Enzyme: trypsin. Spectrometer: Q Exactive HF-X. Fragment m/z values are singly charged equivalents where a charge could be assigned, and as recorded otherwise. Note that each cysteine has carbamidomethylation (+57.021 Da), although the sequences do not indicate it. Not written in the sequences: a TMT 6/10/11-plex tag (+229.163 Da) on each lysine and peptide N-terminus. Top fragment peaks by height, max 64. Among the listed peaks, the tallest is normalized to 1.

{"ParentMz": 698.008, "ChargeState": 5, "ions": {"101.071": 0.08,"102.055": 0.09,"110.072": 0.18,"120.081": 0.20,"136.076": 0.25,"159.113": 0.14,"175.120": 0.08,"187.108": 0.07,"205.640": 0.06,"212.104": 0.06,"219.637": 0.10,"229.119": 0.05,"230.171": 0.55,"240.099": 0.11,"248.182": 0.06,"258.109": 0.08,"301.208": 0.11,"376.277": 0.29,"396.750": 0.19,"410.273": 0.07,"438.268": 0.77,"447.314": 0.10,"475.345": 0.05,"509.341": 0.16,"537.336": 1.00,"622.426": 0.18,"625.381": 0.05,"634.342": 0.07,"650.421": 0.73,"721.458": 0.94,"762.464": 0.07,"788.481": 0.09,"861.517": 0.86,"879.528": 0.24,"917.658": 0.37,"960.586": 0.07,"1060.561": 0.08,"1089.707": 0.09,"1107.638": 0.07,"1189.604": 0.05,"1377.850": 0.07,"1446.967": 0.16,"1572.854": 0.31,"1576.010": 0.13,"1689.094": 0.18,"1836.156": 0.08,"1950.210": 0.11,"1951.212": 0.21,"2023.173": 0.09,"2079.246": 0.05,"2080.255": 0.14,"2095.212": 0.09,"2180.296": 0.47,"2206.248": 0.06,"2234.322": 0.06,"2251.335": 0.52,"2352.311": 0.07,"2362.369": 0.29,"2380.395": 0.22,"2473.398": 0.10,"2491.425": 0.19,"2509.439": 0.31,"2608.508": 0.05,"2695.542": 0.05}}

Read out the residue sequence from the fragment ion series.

With a charge of 5+, the precursor at m/z 698.008 amounts to 3485.004 Da as a neutral molecule.

y series from the C-terminal end, starting value H2O + H+ (19.018):
y1 376.277: +357.259 = K(+229.16)
y2 447.314: +71.037 = A
y4 917.658: +470.344 = possibly K(+229.16) + L/I (order not shown)
y6 1089.707: +172.049 = possibly D + G (order not shown)
y7 1446.967: +357.260 = K(+229.16)
y8 1576.010: +129.043 = E
y9 1689.094: +113.084 = L/I
y10 1836.156: +147.062 = F
y11 1950.210: +114.054 = N
y12 2079.246: +129.036 = E
y13 2180.296: +101.050 = T
y14 2251.335: +71.039 = A
What is left from the last y ion to MH+: 1234.68 = a gap, not read here

Beginning at a proton (1.007), read the b ions from the N-terminus:
b1 301.208: +300.201 = A with the terminal +229.16
b2 438.268: +137.060 = H
b3 537.336: +99.068 = V
b4 650.421: +113.085 = L/I
b5 721.458: +71.037 = A
b7 879.528: +158.070 = possibly A + S, or G + T (order not shown)
b9 1107.638: +228.110 = possibly D + L/I, or E + V, or M + P (order not shown)

b 1107.638 plus y 2251.335 differs from the neutral mass plus two protons by 128.05 = Q

Result: AHVLA[158.070 Da][228.110 Da]QATENFLEK[172.049 Da][470.344 Da]AK, incomplete where a mass is shown. Any L could be I.

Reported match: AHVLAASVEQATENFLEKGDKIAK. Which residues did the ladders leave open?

Gap 158.070 -> AS (158.069)
Gap 228.110 -> VE (228.111)
Gap 172.049 -> GD (172.048)
Gap 470.344 -> K(tmt)I (470.342)
Total: 3485.006 Da calculated, 3485.004 Da from the precursor.

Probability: 0.99
Peaks accounted for: 101.07 [Q immonium]; 102.06 [E immonium]; 110.07 [H immonium]; 120.08 [F immonium]; 159.11 [SV-CO internal]; 187.11 [SV internal]; 219.64 [b2(2+)]; 229.12 [VE internal]; 230.17 [whole tag]; 240.10 [EQ-H2O internal]; 258.11 [EQ internal]; 301.21 [b1]; 376.28 [y1]; 396.75 [b6(2+)]; 410.27 [a2]; 438.27 [b2]; 447.31 [y2]; 509.34 [a3]; 537.34 [b3]; 622.43 [a4]; 650.42 [b4]; 721.46 [b5]; 861.52 [b7-H2O]; 879.53 [b7]; 917.66 [y4]; 960.59 [b8-H2O]; 1089.71 [y6]; 1107.64 [b9]; 1446.97 [y7]; 1576.01 [y8]; 1689.09 [y9]; 1836.16 [y10]; 1950.21 [y11]; 1951.21 [y11 isotope]; 2079.25 [y12]; 2180.30 [y13]; 2234.32 [y14-NH3]; 2251.34 [y14]; 2362.37 [y15-NH3]; 2491.43 [y16-NH3]